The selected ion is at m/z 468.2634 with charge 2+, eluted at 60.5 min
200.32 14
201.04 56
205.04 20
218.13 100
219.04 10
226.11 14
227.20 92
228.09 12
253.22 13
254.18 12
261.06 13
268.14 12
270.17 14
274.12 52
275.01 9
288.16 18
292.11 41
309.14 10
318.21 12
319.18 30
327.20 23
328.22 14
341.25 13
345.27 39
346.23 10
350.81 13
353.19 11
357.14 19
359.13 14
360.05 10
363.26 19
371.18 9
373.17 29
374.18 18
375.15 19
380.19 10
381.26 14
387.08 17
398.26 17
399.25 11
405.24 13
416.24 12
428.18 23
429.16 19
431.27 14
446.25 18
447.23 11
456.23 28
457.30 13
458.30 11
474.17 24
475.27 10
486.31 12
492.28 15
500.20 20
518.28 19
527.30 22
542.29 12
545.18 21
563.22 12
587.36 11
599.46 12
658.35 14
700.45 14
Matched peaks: 218.13 = y2; 227.20 = b2; 319.18 = y3; 431.27 = b4; 518.28 = b5; 700.45 = b7-H2O
Call: LIFGSVTAQ
How sure: confident, 99%
Runners-up: none
Formula: C43H70N10O13
Precursor error: -0.1 ppm
Matched intensity: 21%
Cleavages seen: 5 of 8
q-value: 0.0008
Measured neutral mass: 934.512 Da
Order taken from the database: F3-G4, A8-Q9

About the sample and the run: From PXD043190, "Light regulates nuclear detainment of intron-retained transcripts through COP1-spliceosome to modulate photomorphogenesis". Species of origin: Arabidopsis thaliana. Sample conditions: genotype: DCS6 overexpression (YFP tag); treatment: immunoprecipitation bait DCS6 (YFP tag). Enzyme used for proteolysis: trypsin. Instrument = Orbitrap Fusion; fragmentation = HCD. MS2 resolution: low (0.5 m/z tolerance).